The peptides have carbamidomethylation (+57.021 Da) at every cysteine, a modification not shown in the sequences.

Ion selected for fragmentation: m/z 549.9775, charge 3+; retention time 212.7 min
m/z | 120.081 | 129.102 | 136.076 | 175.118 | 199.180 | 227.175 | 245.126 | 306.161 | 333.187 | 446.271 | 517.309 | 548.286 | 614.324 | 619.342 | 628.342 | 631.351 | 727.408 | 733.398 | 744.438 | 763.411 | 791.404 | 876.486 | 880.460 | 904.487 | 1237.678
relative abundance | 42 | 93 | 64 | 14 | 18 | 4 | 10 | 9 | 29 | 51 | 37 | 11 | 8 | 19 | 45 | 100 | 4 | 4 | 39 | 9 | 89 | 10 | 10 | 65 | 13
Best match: SRELAAYLLNALASR
Confidence in the match: confident, 99%
Not ruled out: none
Elemental formula: C72H122N22O22
Calculated mass: 1646.9104 Da
Matched intensity: 75%
Cleavages seen: 8 of 14
Precursor neutral mass: 1646.911 Da
Matched peaks: immonium Y = 136.076, y1 = 175.118, LL-CO internal = 199.180, LL internal = 227.175, y2-NH3 = 245.126, b6-NH3 2+ = 306.161, y3 = 333.187, y4 = 446.271, y5 = 517.309, y6-NH3 = 614.324, b6 = 628.342, y6 = 631.351, y7-NH3 = 727.408, y7 = 744.438, a7 = 763.411, b7 = 791.404, b8 = 904.487

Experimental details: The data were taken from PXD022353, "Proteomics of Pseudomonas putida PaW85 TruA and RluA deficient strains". The sample analysed here came from Pseudomonas putida KT2440. Experimental condition: strain: PaW85 (KT2440 isogenic); material: whole cells; genotype: truA deletion; medium: M9 glucose + casamino acids; time: mid-log phase. Protease used: trypsin. Instrument used: LTQ Orbitrap XL.